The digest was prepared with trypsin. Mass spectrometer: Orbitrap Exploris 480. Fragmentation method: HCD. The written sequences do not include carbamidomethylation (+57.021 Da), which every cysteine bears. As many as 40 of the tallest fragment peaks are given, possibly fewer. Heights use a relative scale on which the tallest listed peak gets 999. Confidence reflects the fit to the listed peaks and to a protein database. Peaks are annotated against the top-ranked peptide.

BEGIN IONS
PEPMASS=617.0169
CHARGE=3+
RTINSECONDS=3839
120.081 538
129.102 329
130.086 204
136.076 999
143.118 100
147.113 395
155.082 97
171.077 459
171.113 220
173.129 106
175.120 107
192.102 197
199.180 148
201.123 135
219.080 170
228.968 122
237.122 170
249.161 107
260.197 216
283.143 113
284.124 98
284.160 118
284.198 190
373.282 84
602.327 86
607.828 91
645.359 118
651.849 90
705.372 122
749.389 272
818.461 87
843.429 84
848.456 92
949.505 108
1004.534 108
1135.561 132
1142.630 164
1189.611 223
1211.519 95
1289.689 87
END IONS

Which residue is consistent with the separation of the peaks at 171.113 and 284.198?
Observed difference: 113.085. Matching residue: leucine or isoleucine (L/I). Residue mass: 113.084.

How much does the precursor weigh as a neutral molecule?
1848.029 Da; that is (m/z − 1.00728) times 3.

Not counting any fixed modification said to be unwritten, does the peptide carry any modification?
No, none to report.

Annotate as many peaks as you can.
147.113 [y1], 260.197 [y2], 373.282 [y3], 1142.630 [y10], 1289.689 [y11], 645.359 [y11 2+], 171.113 [b2], 284.198 [b3], 949.505 [b9], 129.102 [y1-H2O], 130.086 [y1-NH3], 143.118 [a2], 120.081 [Imm-F], 136.076 [Imm-Y]

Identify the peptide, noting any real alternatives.
  IGLIYFGGQYNHLILK: secure

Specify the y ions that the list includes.
y1, y2, y3, y10 and y11.